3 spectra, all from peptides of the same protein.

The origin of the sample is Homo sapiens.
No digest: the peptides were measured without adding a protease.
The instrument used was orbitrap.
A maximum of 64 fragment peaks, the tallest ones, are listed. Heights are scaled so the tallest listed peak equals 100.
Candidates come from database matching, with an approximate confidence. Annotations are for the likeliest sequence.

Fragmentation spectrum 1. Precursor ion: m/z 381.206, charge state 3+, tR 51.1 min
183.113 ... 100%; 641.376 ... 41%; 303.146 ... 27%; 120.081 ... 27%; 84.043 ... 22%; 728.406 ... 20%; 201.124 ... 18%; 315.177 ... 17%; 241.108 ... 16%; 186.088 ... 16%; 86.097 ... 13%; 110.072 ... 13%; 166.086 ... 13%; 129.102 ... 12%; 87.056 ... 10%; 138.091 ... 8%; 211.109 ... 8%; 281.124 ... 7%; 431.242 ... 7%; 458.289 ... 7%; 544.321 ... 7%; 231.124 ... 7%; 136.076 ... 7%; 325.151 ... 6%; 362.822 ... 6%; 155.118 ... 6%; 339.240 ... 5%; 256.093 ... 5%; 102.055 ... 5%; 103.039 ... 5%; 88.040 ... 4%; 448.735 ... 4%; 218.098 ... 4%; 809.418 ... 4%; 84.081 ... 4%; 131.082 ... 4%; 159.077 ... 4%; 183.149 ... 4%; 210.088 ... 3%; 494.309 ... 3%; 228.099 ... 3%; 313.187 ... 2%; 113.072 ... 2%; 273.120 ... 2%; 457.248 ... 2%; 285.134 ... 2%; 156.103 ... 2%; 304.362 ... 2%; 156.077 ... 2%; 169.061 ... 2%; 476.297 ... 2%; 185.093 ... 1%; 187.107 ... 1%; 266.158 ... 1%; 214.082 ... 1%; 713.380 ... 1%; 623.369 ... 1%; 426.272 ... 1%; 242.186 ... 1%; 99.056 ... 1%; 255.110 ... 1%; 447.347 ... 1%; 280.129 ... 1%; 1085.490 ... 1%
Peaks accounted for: y5 at 641.376, y2 at 303.146, immonium F at 120.081, immonium E-H2O at 84.043, y6 at 728.406, a2 at 201.124, immonium L/I at 86.097, immonium H at 110.072, y1 at 166.086, immonium N at 87.056, b2-H2O at 211.109, y3 at 431.242, y4 at 544.321, b3-H2O at 325.151, internal-PLK at 339.240, a1 at 102.055, y8-NH3²⁺ at 448.735, immonium K-NH3 at 84.081, internal-NAS at 273.120, y8²⁺ at 457.248, y2-H2O at 285.134, internal-PLKH at 476.297, internal-SPLK at 426.272, internal-NAS-H2O at 255.110
Candidate: EVNASPLKHF
Match probability: 0.99
Runners-up: none in contention

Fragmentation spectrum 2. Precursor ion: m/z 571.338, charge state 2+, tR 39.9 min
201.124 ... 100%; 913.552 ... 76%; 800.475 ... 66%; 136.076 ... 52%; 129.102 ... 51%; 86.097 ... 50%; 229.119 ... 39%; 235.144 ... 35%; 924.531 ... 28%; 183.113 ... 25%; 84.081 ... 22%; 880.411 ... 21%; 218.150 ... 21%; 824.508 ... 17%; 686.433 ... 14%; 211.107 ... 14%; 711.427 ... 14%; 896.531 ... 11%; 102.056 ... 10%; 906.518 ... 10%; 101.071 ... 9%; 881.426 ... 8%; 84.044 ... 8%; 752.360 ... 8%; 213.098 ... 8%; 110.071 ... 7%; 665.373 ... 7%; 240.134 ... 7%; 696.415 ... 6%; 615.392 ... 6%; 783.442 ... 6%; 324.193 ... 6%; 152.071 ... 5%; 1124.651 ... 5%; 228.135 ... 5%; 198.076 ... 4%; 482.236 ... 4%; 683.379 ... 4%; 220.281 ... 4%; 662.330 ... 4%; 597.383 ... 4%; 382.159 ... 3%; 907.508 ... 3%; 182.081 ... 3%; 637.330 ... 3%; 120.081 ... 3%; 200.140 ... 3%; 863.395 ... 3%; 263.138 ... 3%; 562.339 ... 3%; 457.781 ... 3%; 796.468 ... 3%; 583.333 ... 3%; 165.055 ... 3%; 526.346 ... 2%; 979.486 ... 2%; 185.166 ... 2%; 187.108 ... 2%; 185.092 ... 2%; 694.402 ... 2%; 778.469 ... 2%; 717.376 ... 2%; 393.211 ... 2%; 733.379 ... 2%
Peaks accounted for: a2 at 201.124, y8 at 913.552, y7 at 800.475, immonium L/I at 86.097, b2 at 229.119, b8 at 924.531, immonium K-NH3 at 84.081, y2 at 218.150, y6 at 686.433, b2-H2O at 211.107, y8-NH3 at 896.531, a1 at 102.056, b8-H2O at 906.518, immonium Q at 101.071, immonium E-H2O at 84.044, b6-H2O at 665.373, y5 at 615.392, y7-NH3 at 783.442, b3-H2O at 324.193, internal-LN at 228.135, b6 at 683.379, b8-NH3 at 907.508, y2-H2O at 200.140, parent-H2O²⁺ at 562.339, b7 at 796.468, internal-RIQK at 526.346
Candidate: EVLNARIQKA
Match probability: 0.99
Runners-up: none in contention

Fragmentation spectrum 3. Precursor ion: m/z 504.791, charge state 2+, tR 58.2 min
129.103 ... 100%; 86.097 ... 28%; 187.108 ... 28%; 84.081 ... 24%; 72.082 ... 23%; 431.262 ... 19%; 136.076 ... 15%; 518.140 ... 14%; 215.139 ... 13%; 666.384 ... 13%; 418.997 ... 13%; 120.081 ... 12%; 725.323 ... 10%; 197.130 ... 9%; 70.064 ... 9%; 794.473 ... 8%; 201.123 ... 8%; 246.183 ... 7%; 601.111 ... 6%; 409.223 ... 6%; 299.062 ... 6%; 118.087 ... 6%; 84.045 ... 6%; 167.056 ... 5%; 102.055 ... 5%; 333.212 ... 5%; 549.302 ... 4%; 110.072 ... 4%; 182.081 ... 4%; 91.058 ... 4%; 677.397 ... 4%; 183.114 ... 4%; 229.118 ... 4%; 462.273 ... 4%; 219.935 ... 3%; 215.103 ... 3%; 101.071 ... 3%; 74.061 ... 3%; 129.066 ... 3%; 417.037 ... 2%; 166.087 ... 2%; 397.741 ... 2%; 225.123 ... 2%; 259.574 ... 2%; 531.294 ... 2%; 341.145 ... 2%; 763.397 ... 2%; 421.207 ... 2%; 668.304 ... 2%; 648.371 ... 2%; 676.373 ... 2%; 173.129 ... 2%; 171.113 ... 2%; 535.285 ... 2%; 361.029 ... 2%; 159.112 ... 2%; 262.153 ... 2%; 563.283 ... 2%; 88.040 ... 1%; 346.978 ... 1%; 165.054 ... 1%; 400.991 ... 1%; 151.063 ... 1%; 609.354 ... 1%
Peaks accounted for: immonium L/I at 86.097, a2 at 187.108, immonium K-NH3 at 84.081, immonium V at 72.082, immonium Y at 136.076, y4-NH3²⁺ at 215.139, y6 at 666.384, y7 at 794.473, y2 at 246.183, y1 at 118.087, y3 at 333.212, internal-KGYL at 462.273, b2 at 215.103, y7²⁺ at 397.741, b7 at 763.397, internal-GYLS at 421.207, y6-H2O at 648.371, b6 at 676.373, a5 at 535.285, b5 at 563.283, a1 at 88.040, y5 at 609.354
Candidate: DVKGYLSKV
Match probability: 0.99
Runners-up: none in contention

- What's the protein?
  Mitofusin-2 (MFN2, O95140).

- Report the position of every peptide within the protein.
  EVNASPLKHF (23-32), DVKGYLSKV (77-85), EVLNARIQKA (308-317).

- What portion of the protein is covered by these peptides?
  29 of 757 residues; coverage 4%.